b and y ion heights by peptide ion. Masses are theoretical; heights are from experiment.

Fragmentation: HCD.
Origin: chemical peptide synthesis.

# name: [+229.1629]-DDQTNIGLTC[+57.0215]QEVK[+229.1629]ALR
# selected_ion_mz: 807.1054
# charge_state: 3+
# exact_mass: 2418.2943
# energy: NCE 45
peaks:
	175.119|48 y1
	288.203|6 y2
	345.197|32 b1
	358.753|1 y4(2+)
	359.240|11 y3
	408.287|4 y5(2+)
	460.224|100 b2
	588.283|49 b3
	616.853|2 y8(2+)
	667.377|3 y9(2+)
	689.330|30 b4
	716.498|6 y4
	752.429|2 y11(2+)
	803.373|80 b5
	808.971|1 y12(2+)
	815.566|10 y5
	916.457|13 b6
	944.609|5 y6
	973.479|25 b7
	1072.668|6 y7
	1086.563|5 b8
	1187.611|1 b9
	1232.698|9 y8
	1333.746|8 y9
	1446.830|2 y10
	1503.851|9 y11
	1616.936|1 y12

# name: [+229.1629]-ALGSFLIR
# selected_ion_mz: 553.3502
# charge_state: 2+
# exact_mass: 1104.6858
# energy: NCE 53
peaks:
	175.119|97 y1
	288.203|12 y2
	301.207|65 b1
	401.287|5 y3
	414.291|32 b2
	471.313|61 b3
	548.355|3 y4
	558.345|100 b4
	635.388|2 y5
	692.409|4 y6
	705.413|17 b5
	805.493|2 y7
	818.497|2 b6

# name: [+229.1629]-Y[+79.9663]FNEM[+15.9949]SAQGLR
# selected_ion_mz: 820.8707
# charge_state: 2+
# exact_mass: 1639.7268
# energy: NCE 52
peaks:
	175.119|100 y1
	288.203|10 y2
	345.224|16 y3
	473.200|83 b1
	473.283|8 y4
	544.320|39 y5
	620.268|19 b2
	631.352|15 y6
	734.311|43 b3
	863.354|15 b4

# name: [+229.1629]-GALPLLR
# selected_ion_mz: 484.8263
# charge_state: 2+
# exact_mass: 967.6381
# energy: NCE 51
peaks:
	175.119|60 y1
	287.192|26 b1
	288.203|8 y2
	358.229|94 b2
	401.287|2 y3
	471.313|100 b3
	498.340|10 y4
	568.366|5 b4
	681.450|2 b5

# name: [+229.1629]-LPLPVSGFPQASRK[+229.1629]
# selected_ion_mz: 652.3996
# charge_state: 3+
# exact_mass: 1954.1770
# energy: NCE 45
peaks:
	266.692|1 y2(2+)
	310.208|2 y3(2+)
	343.254|100 b1
	345.727|1 y4(2+)
	376.276|43 y1
	440.307|23 b2
	458.282|20 y6(2+)
	531.817|4 y7(2+)
	532.377|3 y2
	553.391|75 b3
	560.327|4 y8(2+)
	603.843|21 y9(2+)
	619.409|6 y3
	650.444|1 b4
	653.377|12 y10(2+)
	690.446|5 y4
	701.904|59 y11(2+)
	749.512|5 b5
	758.446|12 y12(2+)
	806.972|6 y13(2+)
	818.505|4 y5
	836.544|5 b6
	893.566|9 b7
	915.557|53 y6
	1040.634|3 b8
	1062.626|7 y7
	1119.647|15 y8
	1206.679|35 y9
	1305.748|13 y10
	1402.800|36 y11
	1515.885|3 y12
	1612.937|2 y13